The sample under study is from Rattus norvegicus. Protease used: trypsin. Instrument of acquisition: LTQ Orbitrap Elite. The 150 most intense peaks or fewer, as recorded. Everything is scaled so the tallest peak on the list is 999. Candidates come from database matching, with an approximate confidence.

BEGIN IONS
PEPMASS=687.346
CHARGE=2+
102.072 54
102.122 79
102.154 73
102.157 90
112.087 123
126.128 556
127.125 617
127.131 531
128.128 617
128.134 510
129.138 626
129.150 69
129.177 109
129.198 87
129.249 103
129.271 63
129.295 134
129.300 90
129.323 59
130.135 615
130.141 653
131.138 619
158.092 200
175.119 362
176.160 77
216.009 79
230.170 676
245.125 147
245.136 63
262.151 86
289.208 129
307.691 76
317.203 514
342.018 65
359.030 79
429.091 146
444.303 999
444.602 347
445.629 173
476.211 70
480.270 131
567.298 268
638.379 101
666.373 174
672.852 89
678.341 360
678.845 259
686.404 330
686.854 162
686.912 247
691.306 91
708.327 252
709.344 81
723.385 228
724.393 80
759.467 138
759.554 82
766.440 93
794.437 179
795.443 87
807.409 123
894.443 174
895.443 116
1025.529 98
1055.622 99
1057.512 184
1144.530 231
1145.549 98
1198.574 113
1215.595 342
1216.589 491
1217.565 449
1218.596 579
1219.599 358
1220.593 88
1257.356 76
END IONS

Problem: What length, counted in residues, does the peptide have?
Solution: Its length is 12 residues.

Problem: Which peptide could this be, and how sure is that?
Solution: (+229.16)-SYSVGASGSSSR 0.99

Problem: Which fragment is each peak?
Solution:
175.119: y1 +R
262.151: y2 +S
708.327: y8
807.409: y9 +V
894.443: y10 +S
1057.512: y11 +Y
317.203: b1 +(+229.16)-S
480.270: b2 +Y
567.298: b3 +S
666.373: b4 +V
723.385: b5 +G
794.437: b6 +A
1025.529: b9 +SGS
158.092: y1-NH3
245.125: y2-NH3
476.211: y5-NH3
691.306: y8-NH3
289.208: a1
638.379: a4
766.440: a6
678.341: precursor-H2O²⁺
112.087: R-NH3 immonium
230.170: intact tag
126.128: tag reporter
127.125: tag reporter
127.131: tag reporter
128.128: tag reporter
128.134: tag reporter
129.138: tag reporter
130.135: tag reporter
130.141: tag reporter
131.138: tag reporter
678.845: precursor-H2O²⁺ 13C
724.393: b5 13C
795.443: b6 13C
895.443: y10 13C

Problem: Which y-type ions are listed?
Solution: y1, y2, y8, y9, y10 and y11.